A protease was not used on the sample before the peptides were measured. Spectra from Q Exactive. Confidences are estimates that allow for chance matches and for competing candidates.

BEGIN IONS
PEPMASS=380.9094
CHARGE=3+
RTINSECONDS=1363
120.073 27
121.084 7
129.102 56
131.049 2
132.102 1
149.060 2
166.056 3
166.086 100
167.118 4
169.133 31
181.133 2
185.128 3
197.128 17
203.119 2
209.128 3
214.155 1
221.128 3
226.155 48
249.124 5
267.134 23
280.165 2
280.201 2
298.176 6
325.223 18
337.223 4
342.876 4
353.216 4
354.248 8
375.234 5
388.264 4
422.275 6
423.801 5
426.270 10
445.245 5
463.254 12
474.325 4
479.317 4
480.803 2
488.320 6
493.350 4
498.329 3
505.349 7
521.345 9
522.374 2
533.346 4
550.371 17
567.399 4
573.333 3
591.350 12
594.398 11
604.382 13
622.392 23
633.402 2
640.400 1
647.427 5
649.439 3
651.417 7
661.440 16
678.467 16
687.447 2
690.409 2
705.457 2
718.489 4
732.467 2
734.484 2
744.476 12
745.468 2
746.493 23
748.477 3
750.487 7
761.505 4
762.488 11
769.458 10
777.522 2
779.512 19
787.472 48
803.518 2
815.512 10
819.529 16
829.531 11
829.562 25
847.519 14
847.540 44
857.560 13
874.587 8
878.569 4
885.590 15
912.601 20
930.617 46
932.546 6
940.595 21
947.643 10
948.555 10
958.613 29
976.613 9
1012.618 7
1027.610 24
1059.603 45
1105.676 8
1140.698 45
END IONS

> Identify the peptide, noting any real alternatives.
KPKPVKPVTF (prob. 99%)

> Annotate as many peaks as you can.
y1: 166.09
b2-NH3: 209.13
b2: 226.16
y2-H2O: 249.12
y2: 267.13
internal-PVT-H2O: 280.17
internal-PVT: 298.18
internal-KPV: 325.22
b3-NH3: 337.22
b3: 354.25
precursor-NH3^3+: 375.23
b7^2+: 388.26
internal-PKPV: 422.28
internal-KPVT: 426.27
y4-H2O: 445.25
y4: 463.25
b9-H2O^2+: 479.32
b9^2+: 488.32
internal-PVKPV: 521.35
a5: 522.37
b5-NH3: 533.35
b5: 550.37
y5: 591.35
internal-PVKPVT: 622.39
internal-PKPVKP: 647.43
b6-NH3: 661.44
b6: 678.47
y7-H2O: 769.46
y7: 787.47
b8-NH3: 857.56
b8: 874.59
b9-NH3: 958.61
y9: 1012.62

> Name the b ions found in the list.
b2, b3, b5, b6, b7, b8 and b9.